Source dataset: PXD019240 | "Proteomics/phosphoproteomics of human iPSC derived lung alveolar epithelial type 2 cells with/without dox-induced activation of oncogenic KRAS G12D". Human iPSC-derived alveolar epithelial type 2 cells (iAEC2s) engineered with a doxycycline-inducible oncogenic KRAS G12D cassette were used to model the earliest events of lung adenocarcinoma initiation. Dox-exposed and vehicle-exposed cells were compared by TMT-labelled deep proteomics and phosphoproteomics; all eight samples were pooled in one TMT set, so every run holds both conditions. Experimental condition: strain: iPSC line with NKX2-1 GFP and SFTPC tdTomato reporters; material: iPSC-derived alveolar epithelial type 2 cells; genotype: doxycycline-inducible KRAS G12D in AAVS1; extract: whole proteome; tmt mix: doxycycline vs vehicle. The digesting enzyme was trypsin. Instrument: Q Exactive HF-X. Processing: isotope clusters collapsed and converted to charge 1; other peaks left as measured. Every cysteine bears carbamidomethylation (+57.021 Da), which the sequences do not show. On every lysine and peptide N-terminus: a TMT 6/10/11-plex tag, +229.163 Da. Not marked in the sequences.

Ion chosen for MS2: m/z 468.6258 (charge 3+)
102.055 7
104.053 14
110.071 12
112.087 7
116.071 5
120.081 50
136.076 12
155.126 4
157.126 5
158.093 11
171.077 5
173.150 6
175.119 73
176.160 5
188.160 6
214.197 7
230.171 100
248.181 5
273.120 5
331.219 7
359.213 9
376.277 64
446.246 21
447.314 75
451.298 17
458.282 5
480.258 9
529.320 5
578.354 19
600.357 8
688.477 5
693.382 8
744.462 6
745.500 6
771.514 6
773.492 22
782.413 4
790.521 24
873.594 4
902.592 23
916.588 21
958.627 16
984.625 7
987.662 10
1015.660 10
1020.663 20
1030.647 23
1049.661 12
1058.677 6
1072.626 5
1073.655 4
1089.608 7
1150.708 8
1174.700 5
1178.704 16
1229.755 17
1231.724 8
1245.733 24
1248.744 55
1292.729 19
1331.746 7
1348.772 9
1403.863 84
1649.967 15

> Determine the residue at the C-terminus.
The residue is arginine (R).

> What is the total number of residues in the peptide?
It contains 8 residues.

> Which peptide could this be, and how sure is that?
TDIKVVDR [high, 99%]

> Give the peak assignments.
175.12: y1, 958.63: y6, 1073.66: y7, 331.22: b1, 446.25: b2, 916.59: b4, 1015.66: b5, 1229.76: b7, 158.09: y1-NH3, 273.12: y2-NH3, 987.66: a5, 1403.86: prec, 112.09: immonium R-NH3, 230.17: cleaved tag

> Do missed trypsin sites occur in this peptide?
The chain stayed uncut after K4, which makes 1.